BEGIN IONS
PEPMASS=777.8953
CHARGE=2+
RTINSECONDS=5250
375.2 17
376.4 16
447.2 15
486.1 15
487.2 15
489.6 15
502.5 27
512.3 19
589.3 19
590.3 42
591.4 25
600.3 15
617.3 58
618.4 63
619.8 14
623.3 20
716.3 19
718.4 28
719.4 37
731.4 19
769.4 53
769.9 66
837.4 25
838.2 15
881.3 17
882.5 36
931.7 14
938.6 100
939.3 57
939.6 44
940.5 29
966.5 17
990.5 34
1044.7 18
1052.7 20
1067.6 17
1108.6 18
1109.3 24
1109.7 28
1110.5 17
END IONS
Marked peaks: y3+ (375.2); b4+ (447.2); a6+ (589.3); y5+ (590.3); b6+ (617.3); y6+ (718.4); b8+ (837.4); y7+ (881.3); y8+ (938.6); y10+ (1108.6)
Best hit: GFIEGLGYQTNSLR (very high, 99%)
Mods: none | Formula: C69H107N19O22 | Monoisotopic mass: 1553.7838 Da | Precursor error: -5.0 ppm | Intensity explained: 30% | Bonds covered: 6 of 13 | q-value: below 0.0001 | Organism: Prymnesium parvum | Residues whose order the peaks leave open: G1-E4, G5-L6, T10-N11, S12-R14

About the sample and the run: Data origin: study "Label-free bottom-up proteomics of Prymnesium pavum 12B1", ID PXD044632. The sample originates from Prymnesium parvum. Conditions of this sample: strain: 12B1; material: lyophilized cell pellet; extract: tryptic peptides (urea/SDS lysate). The protein sample was treated with trypsin for digestion. Fragmentation: CID; instrument: Orbitrap Fusion. Fragments were measured at unit resolution, so match them within 0.5 m/z.